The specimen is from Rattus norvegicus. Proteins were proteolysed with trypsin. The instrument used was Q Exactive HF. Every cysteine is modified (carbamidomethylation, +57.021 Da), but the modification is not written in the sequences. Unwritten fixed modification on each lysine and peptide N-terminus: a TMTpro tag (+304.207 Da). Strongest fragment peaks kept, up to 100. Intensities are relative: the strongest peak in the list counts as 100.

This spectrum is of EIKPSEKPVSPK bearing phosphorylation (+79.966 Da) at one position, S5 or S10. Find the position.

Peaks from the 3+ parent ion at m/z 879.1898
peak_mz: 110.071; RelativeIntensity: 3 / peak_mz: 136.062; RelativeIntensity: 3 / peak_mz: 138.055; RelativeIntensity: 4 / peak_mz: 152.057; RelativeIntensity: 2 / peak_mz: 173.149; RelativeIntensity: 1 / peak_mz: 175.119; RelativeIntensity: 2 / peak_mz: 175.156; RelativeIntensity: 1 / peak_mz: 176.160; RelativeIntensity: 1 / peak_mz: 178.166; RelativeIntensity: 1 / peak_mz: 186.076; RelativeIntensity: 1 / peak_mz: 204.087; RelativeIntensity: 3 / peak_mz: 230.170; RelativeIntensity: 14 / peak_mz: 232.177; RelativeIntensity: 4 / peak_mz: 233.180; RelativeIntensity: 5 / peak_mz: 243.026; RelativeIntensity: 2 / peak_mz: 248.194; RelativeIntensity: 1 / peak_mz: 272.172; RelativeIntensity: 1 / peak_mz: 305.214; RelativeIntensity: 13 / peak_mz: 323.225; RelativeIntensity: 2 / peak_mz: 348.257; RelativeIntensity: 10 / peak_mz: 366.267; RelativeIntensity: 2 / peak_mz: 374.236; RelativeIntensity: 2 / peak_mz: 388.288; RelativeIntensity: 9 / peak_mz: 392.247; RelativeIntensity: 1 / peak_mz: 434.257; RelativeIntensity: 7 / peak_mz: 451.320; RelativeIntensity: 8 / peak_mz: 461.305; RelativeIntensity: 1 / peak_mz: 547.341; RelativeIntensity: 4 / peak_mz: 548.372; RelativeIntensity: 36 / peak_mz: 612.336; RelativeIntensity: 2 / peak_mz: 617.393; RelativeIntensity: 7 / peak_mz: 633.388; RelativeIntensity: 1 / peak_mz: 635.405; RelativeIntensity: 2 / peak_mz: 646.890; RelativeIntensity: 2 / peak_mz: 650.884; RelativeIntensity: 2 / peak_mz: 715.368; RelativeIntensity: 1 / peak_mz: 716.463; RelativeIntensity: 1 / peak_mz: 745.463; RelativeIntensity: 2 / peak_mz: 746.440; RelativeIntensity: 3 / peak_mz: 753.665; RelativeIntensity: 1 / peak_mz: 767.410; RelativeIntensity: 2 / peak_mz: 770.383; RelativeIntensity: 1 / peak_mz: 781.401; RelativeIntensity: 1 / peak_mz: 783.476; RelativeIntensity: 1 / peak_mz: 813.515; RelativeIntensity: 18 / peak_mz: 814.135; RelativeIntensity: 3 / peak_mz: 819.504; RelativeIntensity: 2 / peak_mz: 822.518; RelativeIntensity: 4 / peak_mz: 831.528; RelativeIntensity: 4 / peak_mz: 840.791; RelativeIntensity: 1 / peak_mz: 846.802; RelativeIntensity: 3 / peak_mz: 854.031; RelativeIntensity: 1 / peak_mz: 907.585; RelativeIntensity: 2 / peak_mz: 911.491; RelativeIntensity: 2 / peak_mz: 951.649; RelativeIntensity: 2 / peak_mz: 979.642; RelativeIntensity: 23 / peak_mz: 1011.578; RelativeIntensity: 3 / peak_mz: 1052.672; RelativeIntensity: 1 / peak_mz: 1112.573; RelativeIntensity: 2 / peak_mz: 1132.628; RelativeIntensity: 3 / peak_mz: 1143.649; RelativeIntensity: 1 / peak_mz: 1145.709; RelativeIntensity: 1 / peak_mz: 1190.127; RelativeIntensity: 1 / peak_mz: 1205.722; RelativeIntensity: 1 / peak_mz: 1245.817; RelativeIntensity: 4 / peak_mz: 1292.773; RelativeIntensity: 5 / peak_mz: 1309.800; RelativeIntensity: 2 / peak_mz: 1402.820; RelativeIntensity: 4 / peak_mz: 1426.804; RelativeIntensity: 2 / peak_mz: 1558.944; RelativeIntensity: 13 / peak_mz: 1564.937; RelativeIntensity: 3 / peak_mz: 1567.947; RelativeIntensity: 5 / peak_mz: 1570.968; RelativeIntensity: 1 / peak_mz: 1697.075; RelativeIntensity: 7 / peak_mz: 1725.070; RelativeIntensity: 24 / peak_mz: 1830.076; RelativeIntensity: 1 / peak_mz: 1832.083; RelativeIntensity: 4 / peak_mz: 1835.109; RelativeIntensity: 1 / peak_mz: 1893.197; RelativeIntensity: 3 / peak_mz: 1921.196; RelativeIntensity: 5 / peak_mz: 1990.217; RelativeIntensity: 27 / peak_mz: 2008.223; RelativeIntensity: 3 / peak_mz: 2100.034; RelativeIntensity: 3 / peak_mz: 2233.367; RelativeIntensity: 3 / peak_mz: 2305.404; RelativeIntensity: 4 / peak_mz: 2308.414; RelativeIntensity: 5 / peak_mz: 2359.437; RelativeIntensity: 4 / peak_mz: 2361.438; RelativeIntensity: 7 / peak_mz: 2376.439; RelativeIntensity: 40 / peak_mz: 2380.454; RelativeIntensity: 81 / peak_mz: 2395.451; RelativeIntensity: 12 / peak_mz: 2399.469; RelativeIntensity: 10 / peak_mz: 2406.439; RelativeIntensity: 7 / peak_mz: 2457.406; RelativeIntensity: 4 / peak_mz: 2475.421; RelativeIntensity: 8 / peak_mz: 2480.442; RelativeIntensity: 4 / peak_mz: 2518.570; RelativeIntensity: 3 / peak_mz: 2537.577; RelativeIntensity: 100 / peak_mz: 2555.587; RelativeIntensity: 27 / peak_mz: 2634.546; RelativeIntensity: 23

S10 carries the modification: EIKPSEKPVS(+79.97)PK. For b6 at 1292.773, b7 at 1725.070 and b9 at 1921.196, S10 gives a match and placement on S5 gives none.

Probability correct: 0.99
Interpreted peaks: 305.21 cleaved tag, 434.26 b1, 451.32 y1, 547.34 b2, 548.37 y2, 617.39 y3-H3PO4, 646.89 b6++, 715.37 y3, 716.46 y4-H3PO4, 746.44 int. KPSE, 813.52 y5-H3PO4, 854.03 b7-H2O++, 911.49 y5, 951.65 a3, 979.64 b3, 1052.67 y11-H3PO4++, 1145.71 b5-H2O, 1245.82 y6-H3PO4, 1292.77 b6, 1558.94 y9-H3PO4, 1697.08 a7, 1725.07 b7, 1893.20 a9, 1921.20 b9, 1990.22 b10-H3PO4